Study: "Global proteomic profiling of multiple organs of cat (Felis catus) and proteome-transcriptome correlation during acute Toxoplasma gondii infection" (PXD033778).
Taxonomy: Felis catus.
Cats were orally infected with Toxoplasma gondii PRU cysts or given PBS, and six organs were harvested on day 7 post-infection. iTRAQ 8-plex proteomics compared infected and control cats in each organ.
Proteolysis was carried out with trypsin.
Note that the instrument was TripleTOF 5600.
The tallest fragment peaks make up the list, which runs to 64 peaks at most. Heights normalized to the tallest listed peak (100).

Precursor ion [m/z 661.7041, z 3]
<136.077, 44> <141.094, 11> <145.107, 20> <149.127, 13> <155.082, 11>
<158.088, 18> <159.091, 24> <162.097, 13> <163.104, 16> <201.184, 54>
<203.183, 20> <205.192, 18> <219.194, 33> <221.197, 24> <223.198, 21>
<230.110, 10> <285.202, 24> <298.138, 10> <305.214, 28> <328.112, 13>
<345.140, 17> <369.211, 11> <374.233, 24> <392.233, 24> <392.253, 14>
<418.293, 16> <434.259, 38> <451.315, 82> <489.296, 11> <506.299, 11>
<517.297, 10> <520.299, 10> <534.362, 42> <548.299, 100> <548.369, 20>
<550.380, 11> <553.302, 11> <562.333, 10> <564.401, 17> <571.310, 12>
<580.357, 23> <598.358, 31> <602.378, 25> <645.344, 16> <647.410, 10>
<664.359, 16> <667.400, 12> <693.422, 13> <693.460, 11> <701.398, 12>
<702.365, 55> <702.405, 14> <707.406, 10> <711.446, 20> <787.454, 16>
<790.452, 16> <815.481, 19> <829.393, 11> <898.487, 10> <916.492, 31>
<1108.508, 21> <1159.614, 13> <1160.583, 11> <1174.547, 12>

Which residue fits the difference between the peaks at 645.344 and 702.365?
Measured gap 57.021 versus residue mass 57.021: a match to glycine (G).

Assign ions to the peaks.
whole tag 305.214, int. TQD 345.140, int. PGLT 369.211, b1 434.259, y1 451.315, a2 520.299, b2 548.299, y2 598.358, b3 645.344, y3-H2O 693.422, b4 702.365, y3 711.446, b6-H2O 898.487, b6 916.492

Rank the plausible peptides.
(itraq8)-ENPGLTQDIIM(ox)K(itraq8)
Match probability: 99%
Next best: none

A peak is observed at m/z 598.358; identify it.
At m/z 598.358 the ion is y2, which denotes the last 2 residues (MK), charge 1+.

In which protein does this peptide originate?
Programmed cell death protein 10 dimerisation domain-containing protein (PDCD10, A0ABI7WU57), residues 54 to 65.

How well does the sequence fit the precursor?
The expected m/z is 661.7062, making the error -3.2 ppm.